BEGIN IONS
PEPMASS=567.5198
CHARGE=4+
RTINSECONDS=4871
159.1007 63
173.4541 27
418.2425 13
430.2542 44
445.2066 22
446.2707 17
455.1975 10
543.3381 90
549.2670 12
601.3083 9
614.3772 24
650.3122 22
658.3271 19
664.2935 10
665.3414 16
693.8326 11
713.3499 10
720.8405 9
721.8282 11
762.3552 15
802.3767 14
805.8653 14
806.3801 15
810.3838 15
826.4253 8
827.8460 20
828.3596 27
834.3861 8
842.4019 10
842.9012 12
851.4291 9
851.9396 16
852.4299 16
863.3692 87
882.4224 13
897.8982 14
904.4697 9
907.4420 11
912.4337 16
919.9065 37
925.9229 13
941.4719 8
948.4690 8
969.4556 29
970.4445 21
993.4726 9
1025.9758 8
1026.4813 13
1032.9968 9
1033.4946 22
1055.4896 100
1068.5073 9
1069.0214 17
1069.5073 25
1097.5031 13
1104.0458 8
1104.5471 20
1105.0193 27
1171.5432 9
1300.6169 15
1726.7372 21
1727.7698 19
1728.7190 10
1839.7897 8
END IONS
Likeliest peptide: HQDGLPYIDDSPSSSPHLSSK, probability 0.90
Formula: C97H147N27O36; Calculated monoisotopic mass: 2266.0502 Da; Mass error: -0.0 ppm; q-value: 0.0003; From protein: Breakpoint cluster region protein (Bcr, Q6PAJ1); Position in protein: 451-471; Measured neutral mass: 2266.050 Da
Fragment annotation:
z4: 418.2425
c4: 455.1975
z11++: 549.2670
z13++: 664.2935
c6: 665.3414
z14++: 720.8405
c13++: 721.8282
z15++: 802.3767
z8: 826.4253
z17++: 907.4420
c17++: 925.9229
c8: 941.4719
z19++: 993.4726
c19++: 1025.9758
c19++ M+1: 1026.4813
c20++: 1069.5073
c10: 1171.5432

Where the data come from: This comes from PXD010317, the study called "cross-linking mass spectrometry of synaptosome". The sample under study is from Mus musculus. The sample: run type: fraction series; strain: C57BL/6; material: cerebellum; extract: synaptosome fraction; treatment: DSSO cross-linking; fraction: SCX fraction 18. Protease: trypsin. Instrument: LTQ Orbitrap Elite; fragmentation: ETD.